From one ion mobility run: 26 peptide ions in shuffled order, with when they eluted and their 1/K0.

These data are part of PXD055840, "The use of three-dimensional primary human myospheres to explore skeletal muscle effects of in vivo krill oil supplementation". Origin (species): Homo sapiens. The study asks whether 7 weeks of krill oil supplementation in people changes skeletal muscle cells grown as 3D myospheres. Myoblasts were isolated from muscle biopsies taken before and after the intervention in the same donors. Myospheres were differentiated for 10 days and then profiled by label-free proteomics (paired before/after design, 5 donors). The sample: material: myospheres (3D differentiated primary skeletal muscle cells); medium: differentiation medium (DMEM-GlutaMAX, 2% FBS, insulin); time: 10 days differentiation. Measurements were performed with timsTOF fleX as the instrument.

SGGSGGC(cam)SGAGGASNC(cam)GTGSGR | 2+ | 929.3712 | 5.0 min | 1.025
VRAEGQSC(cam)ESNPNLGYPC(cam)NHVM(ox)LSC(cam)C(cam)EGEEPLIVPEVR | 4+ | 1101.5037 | 29.3 min | 0.966
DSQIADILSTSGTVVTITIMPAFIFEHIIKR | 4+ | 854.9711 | 42.1 min | 0.998
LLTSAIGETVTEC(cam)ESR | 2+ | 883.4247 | 26.8 min | 1.066
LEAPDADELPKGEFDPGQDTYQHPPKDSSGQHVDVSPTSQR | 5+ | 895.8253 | 22.3 min | 1.001
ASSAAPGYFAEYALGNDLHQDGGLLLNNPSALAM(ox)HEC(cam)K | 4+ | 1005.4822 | 36.0 min | 1.153
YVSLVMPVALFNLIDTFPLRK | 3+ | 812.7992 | 42.1 min | 1.047
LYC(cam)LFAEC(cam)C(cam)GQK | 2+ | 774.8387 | 28.3 min | 0.975
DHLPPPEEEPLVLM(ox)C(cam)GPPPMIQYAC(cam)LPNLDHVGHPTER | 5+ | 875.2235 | 35.6 min | 1.059
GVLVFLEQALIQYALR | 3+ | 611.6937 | 42.1 min | 0.863
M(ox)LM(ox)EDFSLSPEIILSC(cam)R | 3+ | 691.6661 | 38.5 min | 0.943
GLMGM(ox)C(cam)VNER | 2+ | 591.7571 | 14.5 min | 0.863
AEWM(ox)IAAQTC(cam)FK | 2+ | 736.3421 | 28.3 min | 0.969
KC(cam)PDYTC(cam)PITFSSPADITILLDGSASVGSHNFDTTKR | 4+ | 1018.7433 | 37.0 min | 1.125
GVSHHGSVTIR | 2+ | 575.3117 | 13.5 min | 0.892
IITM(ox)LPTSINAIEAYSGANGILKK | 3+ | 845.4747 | 36.3 min | 1.070
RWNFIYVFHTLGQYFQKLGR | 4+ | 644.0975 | 42.0 min | 0.864
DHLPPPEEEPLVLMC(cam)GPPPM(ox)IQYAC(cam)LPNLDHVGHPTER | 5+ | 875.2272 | 35.5 min | 1.059
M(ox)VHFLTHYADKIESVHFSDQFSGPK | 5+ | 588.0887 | 27.8 min | 0.883
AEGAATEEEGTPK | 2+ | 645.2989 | 6.7 min | 0.881
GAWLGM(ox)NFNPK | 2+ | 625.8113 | 26.3 min | 0.917
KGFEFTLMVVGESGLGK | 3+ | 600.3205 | 36.4 min | 0.851
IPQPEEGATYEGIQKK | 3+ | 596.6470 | 16.0 min | 0.863
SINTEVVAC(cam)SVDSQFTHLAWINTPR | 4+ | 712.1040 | 38.2 min | 0.946
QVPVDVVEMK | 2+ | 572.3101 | 24.0 min | 0.883
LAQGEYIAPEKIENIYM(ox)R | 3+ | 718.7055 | 27.2 min | 0.874